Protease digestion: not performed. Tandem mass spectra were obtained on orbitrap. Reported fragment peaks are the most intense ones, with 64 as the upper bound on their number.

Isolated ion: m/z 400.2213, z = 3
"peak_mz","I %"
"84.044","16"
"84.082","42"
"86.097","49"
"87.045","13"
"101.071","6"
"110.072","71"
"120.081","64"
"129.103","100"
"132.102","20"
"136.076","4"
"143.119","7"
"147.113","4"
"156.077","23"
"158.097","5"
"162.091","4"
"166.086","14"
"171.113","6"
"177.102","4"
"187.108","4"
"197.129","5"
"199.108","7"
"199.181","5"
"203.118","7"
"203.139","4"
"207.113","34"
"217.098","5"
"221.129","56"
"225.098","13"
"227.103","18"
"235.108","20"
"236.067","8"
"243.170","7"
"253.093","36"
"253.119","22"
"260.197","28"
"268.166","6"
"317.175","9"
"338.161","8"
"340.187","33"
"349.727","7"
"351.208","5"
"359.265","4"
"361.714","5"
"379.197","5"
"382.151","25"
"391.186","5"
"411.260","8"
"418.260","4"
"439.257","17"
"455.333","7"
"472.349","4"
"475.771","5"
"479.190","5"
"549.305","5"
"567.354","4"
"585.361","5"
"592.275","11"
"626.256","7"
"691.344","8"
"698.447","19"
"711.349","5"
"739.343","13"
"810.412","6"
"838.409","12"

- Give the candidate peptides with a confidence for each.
  TFDHPELVKL (prob. 0.99)

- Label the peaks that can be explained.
  132.102,y1 +L
260.197,y2 +K
359.265,y3 +V
472.349,y4 +L
698.447,y6 +PE
349.727,y6 2+
418.260,y7 2+ +H
475.771,y8 2+ +D
549.305,y9 2+ +F
243.170,y2-NH3
221.129,a2
340.187,int(PEL)
439.257,int(PELV)
479.190,int(DHPE)
567.354,int(PELVK)
84.044,immonium E-H2O
84.082,immonium K-NH3
86.097,immonium L/I
110.072,immonium H
120.081,immonium F